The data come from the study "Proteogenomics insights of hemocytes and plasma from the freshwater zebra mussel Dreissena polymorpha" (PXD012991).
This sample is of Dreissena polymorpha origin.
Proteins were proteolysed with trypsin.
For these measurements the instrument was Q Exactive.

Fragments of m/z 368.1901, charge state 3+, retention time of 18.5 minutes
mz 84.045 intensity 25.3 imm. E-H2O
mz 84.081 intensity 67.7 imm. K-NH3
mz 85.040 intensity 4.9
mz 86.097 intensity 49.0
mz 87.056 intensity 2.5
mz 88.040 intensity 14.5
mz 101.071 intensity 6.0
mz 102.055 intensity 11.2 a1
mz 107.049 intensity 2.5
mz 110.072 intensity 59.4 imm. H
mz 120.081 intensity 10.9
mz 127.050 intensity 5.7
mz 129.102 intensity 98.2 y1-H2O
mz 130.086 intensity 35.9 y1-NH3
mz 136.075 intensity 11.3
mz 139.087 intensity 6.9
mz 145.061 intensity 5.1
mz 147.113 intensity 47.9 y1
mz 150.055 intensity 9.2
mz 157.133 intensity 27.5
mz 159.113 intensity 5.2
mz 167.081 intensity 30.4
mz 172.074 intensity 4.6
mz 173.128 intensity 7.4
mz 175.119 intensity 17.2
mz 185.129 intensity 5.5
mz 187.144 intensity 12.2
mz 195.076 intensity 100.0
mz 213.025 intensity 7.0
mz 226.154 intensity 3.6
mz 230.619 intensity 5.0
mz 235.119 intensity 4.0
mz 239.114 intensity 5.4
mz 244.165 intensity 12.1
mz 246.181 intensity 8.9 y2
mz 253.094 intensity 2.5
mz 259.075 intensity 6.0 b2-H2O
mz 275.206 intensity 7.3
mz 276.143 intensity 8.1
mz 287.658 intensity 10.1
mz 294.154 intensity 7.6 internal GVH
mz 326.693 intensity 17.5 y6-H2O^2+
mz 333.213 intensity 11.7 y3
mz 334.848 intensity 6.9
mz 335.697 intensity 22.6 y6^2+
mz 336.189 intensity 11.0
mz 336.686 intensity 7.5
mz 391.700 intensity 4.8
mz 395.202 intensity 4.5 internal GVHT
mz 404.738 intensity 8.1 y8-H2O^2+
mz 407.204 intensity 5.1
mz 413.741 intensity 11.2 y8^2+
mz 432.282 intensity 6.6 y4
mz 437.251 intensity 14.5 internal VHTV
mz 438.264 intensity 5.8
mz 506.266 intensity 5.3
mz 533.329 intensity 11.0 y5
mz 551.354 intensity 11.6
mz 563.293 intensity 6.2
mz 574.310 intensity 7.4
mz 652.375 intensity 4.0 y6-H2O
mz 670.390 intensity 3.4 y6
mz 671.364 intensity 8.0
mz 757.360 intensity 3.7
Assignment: EM(+15.99)GVHTVSVK [almost certain]
Calculated monoisotopic mass: 1101.5488 Da | Precursor mass error: -0.3 ppm | Share of listed intensity explained: 50% | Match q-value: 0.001 | Observed mass: 1101.548 Da | Residues whose order the peaks leave open: E1-M2, G3-V4